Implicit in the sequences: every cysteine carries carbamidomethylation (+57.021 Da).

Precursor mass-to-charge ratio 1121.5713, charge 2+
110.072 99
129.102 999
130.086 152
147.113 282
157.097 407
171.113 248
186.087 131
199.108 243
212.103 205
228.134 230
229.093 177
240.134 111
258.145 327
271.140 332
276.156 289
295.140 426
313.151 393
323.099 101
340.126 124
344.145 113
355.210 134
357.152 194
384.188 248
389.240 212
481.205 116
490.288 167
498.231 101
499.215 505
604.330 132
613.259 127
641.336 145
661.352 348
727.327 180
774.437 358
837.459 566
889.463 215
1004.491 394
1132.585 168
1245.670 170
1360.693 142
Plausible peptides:
1. (carb)-INPTNADIDLKDDLGNTLEK 0.99
PTMs: carbamylation on the N-terminus; Molecular formula: C94H156N26O37; Monoisotopic mass: 2241.1125 Da; Bond coverage: 14 of 19; Precursor neutral mass: 2241.128 Da; Order not fixed by the main ion series: P3-I8
Fragment annotation:
- a1, 129.102
- y1-17, 130.086
- y1, 147.113
- b1, 157.097
- LG internal, 171.113
- NA internal, 186.087
- PT internal, 199.108
- NP internal, 212.103
- y2-18, 258.145
- b2, 271.140
- y2, 276.156
- NPT-18 internal, 295.140
- NPT internal, 313.151
- DID internal, 344.145
- PTNA internal, 384.188
- y3, 389.240
- y4, 490.288
- PTNAD internal, 499.215
- y5, 604.330
- y6, 661.352
- y7, 774.437
- y8, 889.463
- y9, 1004.491
- y10, 1132.585
- y11, 1245.670
- y12, 1360.693

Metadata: Sample species: Homo sapiens. Sample conditions: clinical group: histologically normal; time: adult; material: CD4+ T cells; extract: basic reversed-phase peptide fractionation; method: basic reversed-phase fractionation, LTQ Orbitrap Velos; fraction: 15. Fragmentation: HCD.